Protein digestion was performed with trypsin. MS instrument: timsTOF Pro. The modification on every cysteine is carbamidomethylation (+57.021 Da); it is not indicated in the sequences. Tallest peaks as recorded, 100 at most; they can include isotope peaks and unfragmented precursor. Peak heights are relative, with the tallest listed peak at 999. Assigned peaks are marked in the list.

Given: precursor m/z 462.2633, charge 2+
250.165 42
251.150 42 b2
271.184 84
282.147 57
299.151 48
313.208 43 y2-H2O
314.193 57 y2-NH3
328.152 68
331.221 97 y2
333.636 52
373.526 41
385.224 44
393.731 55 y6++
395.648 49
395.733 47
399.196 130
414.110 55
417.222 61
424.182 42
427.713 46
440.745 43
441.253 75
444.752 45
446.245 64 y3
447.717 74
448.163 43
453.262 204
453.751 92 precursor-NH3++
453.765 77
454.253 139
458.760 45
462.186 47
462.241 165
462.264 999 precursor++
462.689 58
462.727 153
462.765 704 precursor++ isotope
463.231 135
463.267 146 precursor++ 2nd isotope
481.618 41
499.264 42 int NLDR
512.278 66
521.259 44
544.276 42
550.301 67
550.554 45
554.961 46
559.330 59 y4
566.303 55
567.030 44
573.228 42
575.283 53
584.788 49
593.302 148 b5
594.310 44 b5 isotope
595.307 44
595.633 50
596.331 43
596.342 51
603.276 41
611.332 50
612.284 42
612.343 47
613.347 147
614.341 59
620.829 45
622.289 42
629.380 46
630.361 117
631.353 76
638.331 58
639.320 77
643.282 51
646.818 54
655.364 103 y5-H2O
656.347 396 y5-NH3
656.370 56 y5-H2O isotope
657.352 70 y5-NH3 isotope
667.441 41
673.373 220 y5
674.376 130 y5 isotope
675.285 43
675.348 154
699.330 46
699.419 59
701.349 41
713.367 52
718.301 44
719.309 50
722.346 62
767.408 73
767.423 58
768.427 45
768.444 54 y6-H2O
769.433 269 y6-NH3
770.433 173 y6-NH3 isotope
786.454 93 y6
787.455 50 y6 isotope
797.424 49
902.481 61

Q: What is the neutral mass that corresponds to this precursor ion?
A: Taking the proton mass 1.00728 off the m/z and then multiplying by 2 gives 922.512 Da.

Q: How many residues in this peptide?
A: 7 residues.

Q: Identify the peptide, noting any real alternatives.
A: HLNLDRR (fairly high, 95%)

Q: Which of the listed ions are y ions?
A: y2, y3, y4, y5 and y6.

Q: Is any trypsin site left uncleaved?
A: missed=1; after R6.

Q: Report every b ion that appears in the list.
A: b2 and b5.